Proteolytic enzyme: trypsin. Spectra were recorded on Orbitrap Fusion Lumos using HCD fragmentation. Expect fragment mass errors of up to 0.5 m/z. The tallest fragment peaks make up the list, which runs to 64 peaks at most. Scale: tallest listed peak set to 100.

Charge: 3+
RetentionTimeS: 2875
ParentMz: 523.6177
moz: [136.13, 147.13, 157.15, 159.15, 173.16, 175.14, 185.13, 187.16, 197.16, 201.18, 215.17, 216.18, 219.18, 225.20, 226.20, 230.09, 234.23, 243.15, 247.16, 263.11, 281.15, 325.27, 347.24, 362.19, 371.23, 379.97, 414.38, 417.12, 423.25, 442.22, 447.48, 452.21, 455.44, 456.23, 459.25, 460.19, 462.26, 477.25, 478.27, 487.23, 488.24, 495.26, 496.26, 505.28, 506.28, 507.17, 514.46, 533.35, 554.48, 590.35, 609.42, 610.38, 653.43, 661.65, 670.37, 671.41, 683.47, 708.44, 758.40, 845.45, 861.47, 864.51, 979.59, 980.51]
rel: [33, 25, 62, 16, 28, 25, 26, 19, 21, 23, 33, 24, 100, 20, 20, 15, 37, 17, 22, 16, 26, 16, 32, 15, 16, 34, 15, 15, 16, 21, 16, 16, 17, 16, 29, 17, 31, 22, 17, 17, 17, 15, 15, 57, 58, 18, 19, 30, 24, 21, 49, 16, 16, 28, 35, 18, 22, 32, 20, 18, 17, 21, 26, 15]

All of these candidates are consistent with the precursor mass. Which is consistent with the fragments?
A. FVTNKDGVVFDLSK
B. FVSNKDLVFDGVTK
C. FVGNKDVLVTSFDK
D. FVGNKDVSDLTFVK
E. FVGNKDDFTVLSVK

Best fit: A
Matched b and y ions: 13 for A, 5 for B, 5 for C, 5 for D and 4 for E.

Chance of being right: 0.99
Ion assignments: 147.13 is y(1), 219.18 is a(2), 234.23 is y(2), 247.16 is b(2), 347.24 is y(3), 462.26 is y(4) or b(4), 554.48 is y(10)++ or b(10)++, 590.35 is b(5), 609.42 is y(5), 610.38 is y(5) 13C, 708.44 is y(6), 861.47 is b(8), 864.51 is y(8), 979.59 is y(9), 980.51 is y(9) 13C